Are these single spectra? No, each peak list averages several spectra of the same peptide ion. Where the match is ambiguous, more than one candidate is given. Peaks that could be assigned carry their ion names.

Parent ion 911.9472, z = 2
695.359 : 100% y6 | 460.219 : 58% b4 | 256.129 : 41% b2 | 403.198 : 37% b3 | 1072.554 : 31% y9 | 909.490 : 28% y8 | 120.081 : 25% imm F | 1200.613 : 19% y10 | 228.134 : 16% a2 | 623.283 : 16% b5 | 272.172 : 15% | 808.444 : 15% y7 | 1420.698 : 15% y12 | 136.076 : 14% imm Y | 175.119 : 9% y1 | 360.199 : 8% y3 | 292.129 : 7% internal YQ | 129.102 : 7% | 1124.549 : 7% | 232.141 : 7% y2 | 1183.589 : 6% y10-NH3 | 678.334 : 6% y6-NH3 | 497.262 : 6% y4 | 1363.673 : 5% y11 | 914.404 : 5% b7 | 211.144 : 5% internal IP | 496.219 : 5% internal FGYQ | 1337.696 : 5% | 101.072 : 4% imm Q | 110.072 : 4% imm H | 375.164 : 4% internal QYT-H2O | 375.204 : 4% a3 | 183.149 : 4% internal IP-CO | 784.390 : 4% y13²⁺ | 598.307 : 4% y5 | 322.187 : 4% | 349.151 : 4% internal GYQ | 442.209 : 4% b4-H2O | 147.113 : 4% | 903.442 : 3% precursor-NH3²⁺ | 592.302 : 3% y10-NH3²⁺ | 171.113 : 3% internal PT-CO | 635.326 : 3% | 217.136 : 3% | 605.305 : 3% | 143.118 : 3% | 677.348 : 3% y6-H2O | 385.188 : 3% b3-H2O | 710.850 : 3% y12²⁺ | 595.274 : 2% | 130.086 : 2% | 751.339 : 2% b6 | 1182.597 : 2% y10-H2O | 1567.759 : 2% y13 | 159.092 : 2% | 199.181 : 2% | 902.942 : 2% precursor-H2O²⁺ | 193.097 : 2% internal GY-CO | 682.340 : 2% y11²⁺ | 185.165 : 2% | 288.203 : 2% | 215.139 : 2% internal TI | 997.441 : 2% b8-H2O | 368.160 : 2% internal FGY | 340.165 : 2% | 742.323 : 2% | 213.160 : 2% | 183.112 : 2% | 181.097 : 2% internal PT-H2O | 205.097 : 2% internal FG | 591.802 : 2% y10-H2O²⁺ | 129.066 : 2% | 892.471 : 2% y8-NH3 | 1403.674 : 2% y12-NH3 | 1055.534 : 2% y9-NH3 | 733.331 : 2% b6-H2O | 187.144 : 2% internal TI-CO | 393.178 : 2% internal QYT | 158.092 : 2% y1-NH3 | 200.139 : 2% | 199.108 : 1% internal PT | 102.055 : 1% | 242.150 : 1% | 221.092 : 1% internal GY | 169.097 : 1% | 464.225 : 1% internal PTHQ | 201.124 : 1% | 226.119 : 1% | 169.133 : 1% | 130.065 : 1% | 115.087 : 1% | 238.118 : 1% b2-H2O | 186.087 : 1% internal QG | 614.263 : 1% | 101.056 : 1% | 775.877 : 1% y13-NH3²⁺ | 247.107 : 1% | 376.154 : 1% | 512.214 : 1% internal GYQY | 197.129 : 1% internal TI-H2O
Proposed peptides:
* (fo)-NIFGYQYTIPTHQGR - 0.99
Modifications: formylation on the N-terminus
Elemental formula: C83H119N23O24
Share of listed intensity explained: 86%

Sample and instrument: The specimen is from Escherichia coli. Tandem mass spectra were obtained by HCD.